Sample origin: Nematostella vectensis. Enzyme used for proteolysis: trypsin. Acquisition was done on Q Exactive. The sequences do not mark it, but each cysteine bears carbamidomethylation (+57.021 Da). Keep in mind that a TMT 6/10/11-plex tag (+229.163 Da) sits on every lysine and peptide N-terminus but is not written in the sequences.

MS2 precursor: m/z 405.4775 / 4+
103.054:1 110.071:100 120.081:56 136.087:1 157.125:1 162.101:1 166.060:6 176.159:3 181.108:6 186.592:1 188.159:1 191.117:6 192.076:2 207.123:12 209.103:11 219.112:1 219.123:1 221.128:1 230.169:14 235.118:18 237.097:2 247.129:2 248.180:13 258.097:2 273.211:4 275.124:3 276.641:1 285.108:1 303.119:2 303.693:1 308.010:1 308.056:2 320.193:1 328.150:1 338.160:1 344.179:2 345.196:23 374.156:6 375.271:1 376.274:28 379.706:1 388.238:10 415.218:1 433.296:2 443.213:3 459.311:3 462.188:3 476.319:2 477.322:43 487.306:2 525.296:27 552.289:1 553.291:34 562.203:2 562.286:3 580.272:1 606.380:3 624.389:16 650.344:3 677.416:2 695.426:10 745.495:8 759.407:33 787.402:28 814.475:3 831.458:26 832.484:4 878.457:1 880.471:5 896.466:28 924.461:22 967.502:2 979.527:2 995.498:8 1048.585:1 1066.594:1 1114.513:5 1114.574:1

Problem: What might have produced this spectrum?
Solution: DAHPHHAFTK
P(correct): 0.99

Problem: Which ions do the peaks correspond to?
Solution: immonium H (110.071), immonium F (120.081), int(AH-CO) (181.108), int(AF-CO) (191.117), int(HP-CO) (207.123), int(AH) (209.103), int(AF) (219.112), cleaved tag (230.169), int(HP) (235.118), int(HH-CO) (247.129), int(HH) (275.124), y3-H2O++ (303.693), b1 (345.196), y1 (376.274), a2 (388.238), int(AHPH) (443.213), y2-H2O (459.311), y2 (477.322), a3 (525.296), b3 (553.291), y3-H2O (606.380), y3 (624.389), b4 (650.344), y4-H2O (677.416), y4 (695.426), a5 (759.407), b5 (787.402), y5-H2O (814.475), y5 (832.484), a6 (896.466), b6 (924.461), a7 (967.502), b7 (995.498), y7-H2O (1048.585), y7 (1066.594)

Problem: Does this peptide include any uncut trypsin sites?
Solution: No site was missed.

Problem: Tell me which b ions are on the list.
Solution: b1, b3, b4, b5, b6 and b7.